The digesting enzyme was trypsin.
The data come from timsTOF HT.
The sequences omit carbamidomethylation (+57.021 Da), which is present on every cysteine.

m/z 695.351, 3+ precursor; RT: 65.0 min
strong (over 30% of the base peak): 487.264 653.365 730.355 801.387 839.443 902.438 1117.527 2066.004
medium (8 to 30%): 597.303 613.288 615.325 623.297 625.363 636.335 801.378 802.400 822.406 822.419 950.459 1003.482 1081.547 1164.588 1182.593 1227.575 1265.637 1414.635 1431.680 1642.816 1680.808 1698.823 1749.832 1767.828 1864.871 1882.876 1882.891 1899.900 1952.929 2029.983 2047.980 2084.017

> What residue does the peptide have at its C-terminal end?
Residue: lysine (K).

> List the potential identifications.
IANSGPLWQNTTADQPGWK (0.99)

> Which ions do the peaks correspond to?
- 487.264: y4
- 615.325: y5
- 623.297: y11(2+)
- 625.363: a7
- 636.335: b7-17
- 653.365: b7
- 730.355: y6
- 801.387: y7
- 822.419: b8-17
- 839.443: b8
- 902.438: y8
- 950.459: y17(2+)
- 1003.482: y9
- 1081.547: b10
- 1117.527: y10
- 1164.588: b11-18
- 1182.593: b11
- 1227.575: y11-18
- 1265.637: b12-18
- 1414.635: y12-17
- 1431.680: y12
- 1680.808: y15-18
- 1698.823: y15
- 1767.828: y16-18
- 1882.876: y17-17
- 1899.900: y17
- 1952.929: y18-18
- 2084.017: prec